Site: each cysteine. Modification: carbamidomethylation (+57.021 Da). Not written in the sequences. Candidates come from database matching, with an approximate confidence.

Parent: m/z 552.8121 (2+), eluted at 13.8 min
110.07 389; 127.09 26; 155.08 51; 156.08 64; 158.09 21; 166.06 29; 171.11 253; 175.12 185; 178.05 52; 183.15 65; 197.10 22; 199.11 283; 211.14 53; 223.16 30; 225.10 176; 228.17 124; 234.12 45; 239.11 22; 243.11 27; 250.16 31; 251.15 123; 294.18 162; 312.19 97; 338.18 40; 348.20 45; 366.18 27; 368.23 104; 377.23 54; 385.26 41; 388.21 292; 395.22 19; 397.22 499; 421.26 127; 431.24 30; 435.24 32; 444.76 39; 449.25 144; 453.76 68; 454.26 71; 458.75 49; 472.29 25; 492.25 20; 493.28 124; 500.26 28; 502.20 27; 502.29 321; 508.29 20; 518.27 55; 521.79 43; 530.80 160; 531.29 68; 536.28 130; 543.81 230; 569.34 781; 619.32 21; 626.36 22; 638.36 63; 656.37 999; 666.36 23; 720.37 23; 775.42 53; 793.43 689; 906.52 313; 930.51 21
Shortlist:
- TPLHSPSPIR	99%
Modifications: none | Calculated monoisotopic mass: 1103.6087 Da | Precursor error: +0.8 ppm | Explained intensity: 88% | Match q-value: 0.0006 | Source protein: BAG family molecular chaperone regulator 3 (BAG3, O95817) | Observed mass: 1103.610 Da | Termini: one end was not made by the enzyme
Peak assignments:
110.07 → immonium H
158.09 → y1-NH3
171.11 → a2
175.12 → y1
183.15 → int PL-CO
197.10 → int HS-CO
199.11 → b2
211.14 → int PL
223.16 → int LH-CO
225.10 → int HS
251.15 → int LH
294.18 → b3-H2O
312.19 → b3
338.18 → int LHS
348.20 → int PLH
368.23 → y3-NH3
385.26 → y3
388.21 → y7-H2O++
397.22 → y7++
421.26 → a4
431.24 → b4-H2O
435.24 → int PLHS
444.76 → y8-H2O++
449.25 → b4
453.76 → y8++
454.26 → y8++ isotope
472.29 → y4
493.28 → y9-H2O++
502.29 → y9++
508.29 → a5
518.27 → b5-H2O
536.28 → b5
543.81 → prec-H2O++
569.34 → y5
619.32 → int PLHSPS
638.36 → y6-H2O
656.37 → y6
720.37 → b7
775.42 → y7-H2O
793.43 → y7
906.52 → y8
930.51 → b9

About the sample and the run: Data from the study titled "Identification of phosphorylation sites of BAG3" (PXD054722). The biological source of the sample is Homo sapiens. Experimental condition: strain: HEK293; material: cells; genotype: BAG3-FLAG + empty Myc vector; extract: anti-FLAG immunoprecipitate, BAG3 gel band, trypsin digest. The protease here was trypsin. Spectra were recorded on Q Exactive using HCD fragmentation.